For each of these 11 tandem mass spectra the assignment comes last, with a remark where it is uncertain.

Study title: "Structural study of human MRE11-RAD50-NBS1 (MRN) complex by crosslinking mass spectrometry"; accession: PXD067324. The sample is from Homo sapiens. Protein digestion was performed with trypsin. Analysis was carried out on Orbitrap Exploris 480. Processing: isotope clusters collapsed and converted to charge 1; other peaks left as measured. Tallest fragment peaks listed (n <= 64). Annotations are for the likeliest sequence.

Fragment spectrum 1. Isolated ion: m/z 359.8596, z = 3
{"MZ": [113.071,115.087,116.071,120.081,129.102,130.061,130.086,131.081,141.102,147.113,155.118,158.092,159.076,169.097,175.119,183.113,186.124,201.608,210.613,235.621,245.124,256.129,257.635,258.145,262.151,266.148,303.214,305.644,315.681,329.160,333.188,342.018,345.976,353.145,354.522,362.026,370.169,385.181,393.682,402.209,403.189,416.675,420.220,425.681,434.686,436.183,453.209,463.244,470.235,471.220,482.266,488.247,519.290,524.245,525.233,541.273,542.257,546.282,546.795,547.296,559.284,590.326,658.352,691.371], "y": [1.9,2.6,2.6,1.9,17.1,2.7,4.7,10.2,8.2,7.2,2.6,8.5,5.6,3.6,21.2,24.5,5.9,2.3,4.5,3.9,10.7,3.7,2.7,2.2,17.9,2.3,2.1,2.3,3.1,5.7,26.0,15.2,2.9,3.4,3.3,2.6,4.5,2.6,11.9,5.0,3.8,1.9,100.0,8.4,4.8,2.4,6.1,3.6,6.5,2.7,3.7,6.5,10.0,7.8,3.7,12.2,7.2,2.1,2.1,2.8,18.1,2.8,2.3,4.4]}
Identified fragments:
* 131.081 = int(SA-CO)
* 158.092 = y1-NH3
* 159.076 = int(SA)
* 175.119 = y1
* 201.608 = y4-H2O^2+
* 210.613 = y4^2+
* 235.621 = b4-H2O^2+
* 245.124 = y2-NH3
* 258.145 = int(AVS)
* 262.151 = y2
* 333.188 = y3
* 370.169 = b3-NH3
* 402.209 = y4-H2O
* 403.189 = y4-NH3
* 420.220 = y4
* 470.235 = b4-H2O
* 471.220 = b4-NH3
* 482.266 = y9^2+
* 488.247 = b4
* 519.290 = y5
* 541.273 = b5-H2O
* 542.257 = b5-NH3
* 559.284 = b5
* 590.326 = y6
* 658.352 = b6
* 691.371 = y7
First choice: NSK(+57.02)TAVSASR
Reliability: 0.55
Other candidates: (+57.02)-NSKTAVSASR (0.15)

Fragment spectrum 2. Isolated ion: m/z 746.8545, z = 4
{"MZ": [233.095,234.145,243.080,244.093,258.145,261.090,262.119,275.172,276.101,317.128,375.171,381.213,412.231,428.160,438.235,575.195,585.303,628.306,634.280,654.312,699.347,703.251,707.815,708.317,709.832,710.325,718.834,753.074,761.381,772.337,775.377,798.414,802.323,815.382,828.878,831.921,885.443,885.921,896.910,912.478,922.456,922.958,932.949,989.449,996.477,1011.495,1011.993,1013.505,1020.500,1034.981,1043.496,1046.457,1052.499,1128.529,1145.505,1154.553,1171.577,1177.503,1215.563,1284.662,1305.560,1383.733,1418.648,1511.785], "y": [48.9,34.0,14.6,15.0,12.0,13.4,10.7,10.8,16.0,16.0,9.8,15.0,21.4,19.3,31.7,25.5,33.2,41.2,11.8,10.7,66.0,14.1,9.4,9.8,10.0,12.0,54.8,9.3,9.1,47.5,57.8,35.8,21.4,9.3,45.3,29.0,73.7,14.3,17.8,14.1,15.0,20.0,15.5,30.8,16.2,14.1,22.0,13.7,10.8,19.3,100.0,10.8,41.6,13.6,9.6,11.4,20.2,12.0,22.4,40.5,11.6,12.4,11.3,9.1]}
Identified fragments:
* 234.145 = y2
* 381.213 = y3
* 438.235 = y4
* 585.303 = y5
* 634.280 = b10^2+
* 699.347 = y6
* 707.815 = b11^2+
* 708.317 = b11^2+ 13C
* 772.337 = b12^2+
* 798.414 = y7
* 828.878 = b13^2+
* 885.443 = y8
* 996.477 = y9-NH3
* 1013.505 = y9
* 1020.500 = y18-H2O^2+
* 1128.529 = y10
* 1215.563 = y11
First choice: KYC(+57.02)M(+15.99)GDRP(+15.99)VQFEILSDQSVNFGFSK
Reliability: 0.65

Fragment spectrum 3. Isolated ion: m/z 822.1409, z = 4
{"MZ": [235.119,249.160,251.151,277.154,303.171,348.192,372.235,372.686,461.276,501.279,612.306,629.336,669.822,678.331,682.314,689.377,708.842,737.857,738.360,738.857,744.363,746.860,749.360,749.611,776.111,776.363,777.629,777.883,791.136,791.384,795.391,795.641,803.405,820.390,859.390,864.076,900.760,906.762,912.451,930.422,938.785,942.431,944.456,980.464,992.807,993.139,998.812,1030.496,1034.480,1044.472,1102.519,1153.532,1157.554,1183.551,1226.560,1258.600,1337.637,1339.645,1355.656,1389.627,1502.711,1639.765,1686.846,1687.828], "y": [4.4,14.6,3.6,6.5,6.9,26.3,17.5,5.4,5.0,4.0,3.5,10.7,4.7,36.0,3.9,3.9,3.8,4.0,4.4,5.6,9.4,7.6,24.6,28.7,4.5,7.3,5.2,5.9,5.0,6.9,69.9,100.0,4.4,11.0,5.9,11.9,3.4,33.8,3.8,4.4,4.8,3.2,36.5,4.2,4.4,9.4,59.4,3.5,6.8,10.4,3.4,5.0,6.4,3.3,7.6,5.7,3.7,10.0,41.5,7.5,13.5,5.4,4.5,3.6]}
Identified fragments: no assignments
First choice: no reliable match

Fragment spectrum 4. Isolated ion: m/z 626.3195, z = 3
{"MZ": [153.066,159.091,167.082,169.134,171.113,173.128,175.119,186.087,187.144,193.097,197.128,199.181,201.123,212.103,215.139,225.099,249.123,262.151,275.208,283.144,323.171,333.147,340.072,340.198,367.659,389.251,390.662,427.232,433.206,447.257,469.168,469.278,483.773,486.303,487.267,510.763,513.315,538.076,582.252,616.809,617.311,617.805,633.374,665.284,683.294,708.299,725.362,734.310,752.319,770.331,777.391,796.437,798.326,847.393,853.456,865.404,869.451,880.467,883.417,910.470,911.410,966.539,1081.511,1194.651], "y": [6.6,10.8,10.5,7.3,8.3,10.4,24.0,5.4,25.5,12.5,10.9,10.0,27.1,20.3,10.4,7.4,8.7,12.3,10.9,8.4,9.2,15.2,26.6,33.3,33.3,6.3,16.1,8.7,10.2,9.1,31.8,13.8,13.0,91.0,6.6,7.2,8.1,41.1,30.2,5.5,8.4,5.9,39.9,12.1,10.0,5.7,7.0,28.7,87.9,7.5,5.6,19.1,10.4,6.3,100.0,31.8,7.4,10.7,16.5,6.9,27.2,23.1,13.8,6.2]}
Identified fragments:
* 171.113 = int(LG)
* 187.144 = int(LT-CO)
* 197.128 = int(LT-H2O)
* 212.103 = int(PN)
* 215.139 = int(LT)
* 225.099 = b2
* 275.208 = y2
* 333.147 = b6-H2O^2+
* 340.198 = int(PNK)
* 389.251 = y3
* 390.662 = b7-H2O^2+
* 427.232 = y7^2+
* 447.257 = int(LLGY)
* 469.168 = b4
* 469.278 = y4-NH3
* 483.773 = y8^2+
* 486.303 = y4
* 487.267 = int(FPNK)
* 582.252 = b5
* 633.374 = y5
* 665.284 = b6-H2O
* 683.294 = b6
* 770.331 = a7
* 796.437 = y6
* 798.326 = b7
* 853.456 = y7
* 883.417 = a8
* 911.410 = b8
* 966.539 = y8
* 1081.511 = b10
* 1194.651 = y10
First choice: HSDELTS(+27.99)LLGYFPNKK
Reliability: 0.70

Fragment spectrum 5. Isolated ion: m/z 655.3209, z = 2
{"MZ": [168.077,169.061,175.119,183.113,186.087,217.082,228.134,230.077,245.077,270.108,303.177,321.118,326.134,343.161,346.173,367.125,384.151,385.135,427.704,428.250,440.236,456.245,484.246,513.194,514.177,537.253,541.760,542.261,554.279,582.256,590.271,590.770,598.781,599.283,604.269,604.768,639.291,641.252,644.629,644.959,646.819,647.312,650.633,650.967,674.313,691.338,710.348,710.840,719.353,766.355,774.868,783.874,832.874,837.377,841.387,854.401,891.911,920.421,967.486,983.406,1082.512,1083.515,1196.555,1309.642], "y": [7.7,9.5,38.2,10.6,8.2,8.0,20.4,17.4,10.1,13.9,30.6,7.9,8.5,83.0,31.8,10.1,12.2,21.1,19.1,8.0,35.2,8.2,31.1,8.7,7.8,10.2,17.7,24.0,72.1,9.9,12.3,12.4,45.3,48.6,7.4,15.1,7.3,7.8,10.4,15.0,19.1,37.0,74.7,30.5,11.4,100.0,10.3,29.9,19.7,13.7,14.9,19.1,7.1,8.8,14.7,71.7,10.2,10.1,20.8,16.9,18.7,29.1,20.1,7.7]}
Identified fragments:
* 175.119 = y1
* 228.134 = b2
* 230.077 = int(ND)
* 303.177 = y2
* 326.134 = b3-NH3
* 343.161 = b3
* 346.173 = y5^2+
* 427.704 = y6^2+
* 428.250 = a4
* 440.236 = y3
* 456.245 = b4
* 484.246 = y7^2+
* 537.253 = y4-NH3
* 541.760 = y8^2+
* 554.279 = y4
* 590.271 = y9-NH3^2+
* 590.770 = y9-NH3^2+ 13C
* 598.781 = y9^2+
* 599.283 = y9^2+ 13C
* 674.313 = y5-NH3
* 691.338 = y5
* 837.377 = y6-NH3
* 854.401 = y6
* 967.486 = y7
* 1082.512 = y8
* 1196.555 = y9
* 1309.642 = precursor
First choice: LNDLYHNHQR
Reliability: 0.99
Modified residues: none
Calculated monoisotopic mass: 1308.6323 Da
Cleavages seen: 9 of 9
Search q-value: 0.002
Protein's organism: Homo sapiens

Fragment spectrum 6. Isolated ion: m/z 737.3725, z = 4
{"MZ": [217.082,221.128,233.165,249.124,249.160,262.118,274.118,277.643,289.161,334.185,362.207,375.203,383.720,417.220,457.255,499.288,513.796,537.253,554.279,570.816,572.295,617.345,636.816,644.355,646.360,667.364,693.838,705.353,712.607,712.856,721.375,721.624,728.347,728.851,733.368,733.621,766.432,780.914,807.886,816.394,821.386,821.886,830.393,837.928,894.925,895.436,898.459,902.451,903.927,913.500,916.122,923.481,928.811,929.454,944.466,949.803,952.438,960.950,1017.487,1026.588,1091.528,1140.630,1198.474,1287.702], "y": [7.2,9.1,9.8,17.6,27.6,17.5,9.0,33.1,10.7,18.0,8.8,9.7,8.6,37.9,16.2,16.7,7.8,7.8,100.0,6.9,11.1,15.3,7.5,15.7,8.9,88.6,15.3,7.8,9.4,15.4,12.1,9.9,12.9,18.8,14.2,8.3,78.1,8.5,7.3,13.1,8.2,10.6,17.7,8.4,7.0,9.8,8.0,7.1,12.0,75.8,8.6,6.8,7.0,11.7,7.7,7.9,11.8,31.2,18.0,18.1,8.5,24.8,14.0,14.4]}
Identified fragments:
* 262.118 = int(FN)
* 274.118 = int(SW)
* 277.643 = y4^2+
* 289.161 = y2
* 334.185 = y5^2+
* 375.203 = y6-NH3^2+
* 383.720 = y6^2+
* 417.220 = y3
* 457.255 = y7^2+
* 513.796 = y8^2+
* 537.253 = y4-NH3
* 554.279 = y4
* 570.816 = y9^2+
* 572.295 = b9^2+
* 617.345 = b5
* 636.816 = b10^2+
* 644.355 = y10^2+
* 667.364 = y5
* 693.838 = b11^2+
* 712.607 = y22^4+
* 712.856 = y22^4+ 13C
* 721.375 = precursor-CH4SO^4+
* 721.624 = precursor-CH4SO^4+ 13C
* 728.347 = b12-H2O^2+
* 728.851 = b12-H2O^2+ 13C
* 766.432 = y6
* 780.914 = y12^2+
* 821.386 = b13-H2O^2+
* 821.886 = b13-NH3^2+
* 830.393 = b13^2+
* 837.928 = y13^2+
* 894.925 = b14-H2O^2+
* 902.451 = y14^2+
* 903.927 = b14^2+
* 913.500 = y7
* 916.122 = y21^3+
* 949.803 = y22^3+
* 952.438 = b15-NH3^2+
* 960.950 = b15^2+
* 1017.487 = b16^2+
* 1026.588 = y8
* 1140.630 = y9
* 1287.702 = y10
First choice: VTM(+15.99)LRPK(+57.02)EDENSWFNLFVIHQNR
Reliability: 0.55
Other candidates: VTM(+15.99)LRPKE(+57.02)DENSWFNLFVIHQNR (0.10); VTM(+15.99)LRPKED(+57.02)ENSWFNLFVIHQNR (0.05)

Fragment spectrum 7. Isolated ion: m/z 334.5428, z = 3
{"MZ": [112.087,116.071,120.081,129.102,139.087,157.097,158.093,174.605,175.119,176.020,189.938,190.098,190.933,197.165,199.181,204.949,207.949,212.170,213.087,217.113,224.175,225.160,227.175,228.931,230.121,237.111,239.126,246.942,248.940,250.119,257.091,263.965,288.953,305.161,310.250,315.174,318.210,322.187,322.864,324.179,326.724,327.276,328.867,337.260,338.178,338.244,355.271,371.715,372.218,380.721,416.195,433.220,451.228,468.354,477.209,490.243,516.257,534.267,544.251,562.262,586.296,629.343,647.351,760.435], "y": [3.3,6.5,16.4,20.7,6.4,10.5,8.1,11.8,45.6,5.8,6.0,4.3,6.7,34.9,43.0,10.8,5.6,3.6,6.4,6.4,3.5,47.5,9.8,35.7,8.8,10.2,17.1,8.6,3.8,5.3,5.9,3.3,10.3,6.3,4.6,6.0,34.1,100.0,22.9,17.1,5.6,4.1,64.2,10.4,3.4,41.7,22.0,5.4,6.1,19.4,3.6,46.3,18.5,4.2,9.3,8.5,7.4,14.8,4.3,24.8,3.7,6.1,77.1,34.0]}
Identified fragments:
* 112.087 = imm R-NH3
* 120.081 = imm F
* 158.093 = y1-NH3
* 175.119 = y1
* 199.181 = int(LL-CO)
* 213.087 = int(TE(-18.01))
* 217.113 = y3^2+
* 224.175 = b2-H2O
* 225.160 = b2-NH3
* 227.175 = int(LL)
* 305.161 = y2-NH3
* 315.174 = y5-H2O^2+
* 322.187 = y2
* 324.179 = y5^2+
* 327.276 = a3
* 328.867 = precursor-NH3^3+
* 337.260 = b3-H2O
* 338.244 = b3-NH3
* 355.271 = b3
* 371.715 = y6-H2O^2+
* 380.721 = y6^2+
* 416.195 = y3-NH3
* 433.220 = y3
* 468.354 = b4
* 516.257 = y4-H2O
* 534.267 = y4
* 629.343 = y5-H2O
* 647.351 = y5
* 760.435 = y6
First choice: KLLLTE(-18.01)FR
Reliability: 0.65
Other candidates: KLLLT(-18.01)EFR (0.25)
Protein's organism: Homo sapiens

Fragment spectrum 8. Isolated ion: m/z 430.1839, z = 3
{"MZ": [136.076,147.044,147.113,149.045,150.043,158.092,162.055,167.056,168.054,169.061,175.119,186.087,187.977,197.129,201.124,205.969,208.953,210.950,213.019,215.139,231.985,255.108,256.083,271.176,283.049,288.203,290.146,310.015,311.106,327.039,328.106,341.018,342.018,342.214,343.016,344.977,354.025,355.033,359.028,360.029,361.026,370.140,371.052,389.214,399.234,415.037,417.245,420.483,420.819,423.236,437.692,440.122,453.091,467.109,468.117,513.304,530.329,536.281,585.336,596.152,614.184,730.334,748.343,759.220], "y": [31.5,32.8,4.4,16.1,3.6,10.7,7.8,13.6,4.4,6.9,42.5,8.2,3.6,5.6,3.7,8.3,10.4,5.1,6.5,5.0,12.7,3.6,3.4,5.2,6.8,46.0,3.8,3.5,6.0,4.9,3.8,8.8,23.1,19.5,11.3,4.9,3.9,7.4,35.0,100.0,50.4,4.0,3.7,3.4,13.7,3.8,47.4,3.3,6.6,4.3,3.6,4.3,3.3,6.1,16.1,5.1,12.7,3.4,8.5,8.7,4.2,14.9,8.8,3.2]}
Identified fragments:
* 136.076 = imm Y
* 158.092 = a2
* 169.061 = b2-NH3
* 175.119 = y1
* 186.087 = b2
* 271.176 = y2-NH3
* 288.203 = y2
* 354.025 = b3
* 399.234 = y3-H2O
* 417.245 = y3
* 467.109 = b4
* 513.304 = y4-NH3
* 530.329 = y4
* 596.152 = b5
* 759.220 = b6
First choice: GQDIEYIEIR and an iron(III) ion in place of three protons (+52.911 Da), position not fixed by the fragments
Reliability: 0.90
Protein's organism: Homo sapiens

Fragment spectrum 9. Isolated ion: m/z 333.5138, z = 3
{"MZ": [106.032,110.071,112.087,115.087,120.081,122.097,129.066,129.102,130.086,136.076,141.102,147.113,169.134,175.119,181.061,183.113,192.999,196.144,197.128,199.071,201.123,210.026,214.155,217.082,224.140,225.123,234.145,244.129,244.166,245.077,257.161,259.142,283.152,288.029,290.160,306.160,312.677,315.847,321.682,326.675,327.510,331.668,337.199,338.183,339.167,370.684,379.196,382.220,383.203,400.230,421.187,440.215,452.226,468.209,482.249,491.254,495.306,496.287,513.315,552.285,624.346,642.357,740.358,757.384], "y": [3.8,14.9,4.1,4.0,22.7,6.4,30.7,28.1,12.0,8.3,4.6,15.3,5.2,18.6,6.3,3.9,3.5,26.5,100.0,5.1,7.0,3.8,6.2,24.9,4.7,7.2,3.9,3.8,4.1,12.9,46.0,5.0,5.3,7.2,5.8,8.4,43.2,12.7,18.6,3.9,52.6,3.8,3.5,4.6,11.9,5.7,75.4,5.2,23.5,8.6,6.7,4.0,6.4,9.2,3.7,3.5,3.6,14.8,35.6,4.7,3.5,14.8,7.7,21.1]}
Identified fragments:
* 112.087 = imm R-NH3
* 129.102 = y1-H2O
* 130.086 = y1-NH3
* 147.113 = y1
* 214.155 = a2
* 217.082 = int(DE-CO)
* 224.140 = b2-H2O
* 225.123 = b2-NH3
* 244.129 = y2
* 245.077 = int(DE)
* 257.161 = y4^2+
* 312.677 = y5-H2O^2+
* 321.682 = y5^2+
* 327.510 = precursor-H2O^3+
* 339.167 = b3-H2O
* 370.684 = y6-NH3^2+
* 379.196 = y6^2+
* 382.220 = y3-H2O
* 383.203 = y3-NH3
* 400.230 = y3
* 468.209 = b4-H2O
* 495.306 = y4-H2O
* 496.287 = y4-NH3
* 513.315 = y4
* 624.346 = y5-H2O
* 642.357 = y5
* 740.358 = y6-NH3
* 757.384 = y6
First choice: QIDEIRD(-18.01)K
Reliability: 0.90
Modified residues: dehydration on D7
Calculated monoisotopic mass: 997.5193 Da
Cleavages seen: 6 of 7
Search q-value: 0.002
Protein's organism: Homo sapiens

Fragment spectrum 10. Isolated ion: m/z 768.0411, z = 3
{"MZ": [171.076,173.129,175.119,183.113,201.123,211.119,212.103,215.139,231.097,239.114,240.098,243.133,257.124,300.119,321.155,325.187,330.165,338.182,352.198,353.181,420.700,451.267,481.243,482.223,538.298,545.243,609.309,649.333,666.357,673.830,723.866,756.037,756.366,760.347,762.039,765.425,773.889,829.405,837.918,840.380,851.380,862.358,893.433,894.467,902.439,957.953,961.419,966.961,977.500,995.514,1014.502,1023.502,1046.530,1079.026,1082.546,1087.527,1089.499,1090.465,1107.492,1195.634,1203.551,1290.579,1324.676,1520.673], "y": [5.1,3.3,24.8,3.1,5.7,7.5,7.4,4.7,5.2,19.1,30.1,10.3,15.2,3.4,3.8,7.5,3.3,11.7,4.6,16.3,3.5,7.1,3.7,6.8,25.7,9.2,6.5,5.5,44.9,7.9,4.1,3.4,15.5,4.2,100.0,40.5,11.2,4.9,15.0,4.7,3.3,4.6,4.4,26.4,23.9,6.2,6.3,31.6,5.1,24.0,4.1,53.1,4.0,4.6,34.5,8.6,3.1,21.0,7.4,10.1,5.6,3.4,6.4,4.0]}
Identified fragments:
* 173.129 = int(TV-CO)
* 175.119 = y1
* 183.113 = int(TV-H2O)
* 201.123 = int(TV)
* 215.139 = int(LE-CO)
* 231.097 = int(TE)
* 239.114 = b2-H2O
* 240.098 = b2-NH3
* 243.133 = int(LE)
* 257.124 = b2
* 321.155 = y2-NH3
* 330.165 = int(TEV)
* 338.182 = y2
* 352.198 = b3-H2O
* 353.181 = b3-NH3
* 451.267 = y3
* 481.243 = b4-H2O
* 482.223 = b4-NH3
* 538.298 = y4
* 649.333 = y5-NH3
* 666.357 = y5
* 673.830 = y11^2+
* 762.039 = precursor-H2O^3+
* 765.425 = y6
* 773.889 = y13^2+
* 829.405 = y14-NH3^2+
* 837.918 = y14^2+
* 840.380 = b7-NH3
* 893.433 = y15-H2O^2+
* 894.467 = y7
* 902.439 = y15^2+
* 957.953 = y16-H2O^2+
* 966.961 = y16^2+
* 977.500 = y8-H2O
* 995.514 = y8
* 1014.502 = y17-H2O^2+
* 1023.502 = y17^2+
* 1079.026 = y18-NH3^2+
* 1082.546 = y9
* 1087.527 = y18^2+
* 1090.465 = b9-NH3
* 1107.492 = b9
* 1195.634 = y10
* 1203.551 = b10-NH3
* 1290.579 = b11-NH3
* 1520.673 = b13-NH3
First choice: QQLEEQTVELSTEVQSLYR and a sodium ion in place of a proton (+21.982 Da), position not fixed by the fragments
Reliability: 0.90
Protein's organism: Homo sapiens

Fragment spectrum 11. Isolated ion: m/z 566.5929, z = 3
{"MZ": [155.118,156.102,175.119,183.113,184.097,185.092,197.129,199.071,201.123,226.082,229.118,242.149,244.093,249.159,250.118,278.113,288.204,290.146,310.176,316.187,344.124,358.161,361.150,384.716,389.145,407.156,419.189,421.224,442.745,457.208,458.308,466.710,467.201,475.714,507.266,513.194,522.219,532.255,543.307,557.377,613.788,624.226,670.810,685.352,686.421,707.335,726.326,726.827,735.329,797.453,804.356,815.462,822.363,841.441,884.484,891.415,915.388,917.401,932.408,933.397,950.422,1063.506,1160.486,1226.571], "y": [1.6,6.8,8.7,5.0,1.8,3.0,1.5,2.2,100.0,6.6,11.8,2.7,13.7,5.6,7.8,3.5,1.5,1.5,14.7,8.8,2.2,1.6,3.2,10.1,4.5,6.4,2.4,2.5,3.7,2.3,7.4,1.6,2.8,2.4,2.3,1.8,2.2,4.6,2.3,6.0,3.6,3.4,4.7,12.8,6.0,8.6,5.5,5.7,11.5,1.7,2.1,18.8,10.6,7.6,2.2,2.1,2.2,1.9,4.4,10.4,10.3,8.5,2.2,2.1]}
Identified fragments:
* 201.123 = a2
* 226.082 = int(EN-H2O)
* 229.118 = b2
* 242.149 = int(IQ)
* 244.093 = int(EN)
* 250.118 = int(NY-CO)
* 278.113 = int(NY)
* 310.176 = y2
* 358.161 = b3
* 389.145 = int(ENY-H2O)
* 407.156 = int(ENY)
* 466.710 = y8-H2O^2+
* 467.201 = y8-NH3^2+
* 475.714 = y8^2+
* 522.219 = y4
* 532.255 = y9^2+
* 613.788 = y10^2+
* 670.810 = y11^2+
* 707.335 = y6
* 726.326 = y12-H2O^2+
* 726.827 = y12-H2O^2+ 13C
* 735.329 = y12^2+
* 804.356 = y7-H2O
* 822.363 = y7
* 932.408 = y8-H2O
* 933.397 = y8-NH3
* 950.422 = y8
* 1063.506 = y9
* 1226.571 = y10
First choice: DIENYIQDGKD(-18.01)DYK
Reliability: 0.45
Other candidates: DIENYIQDGKDD(-18.01)YK (0.45)
Protein's organism: Homo sapiens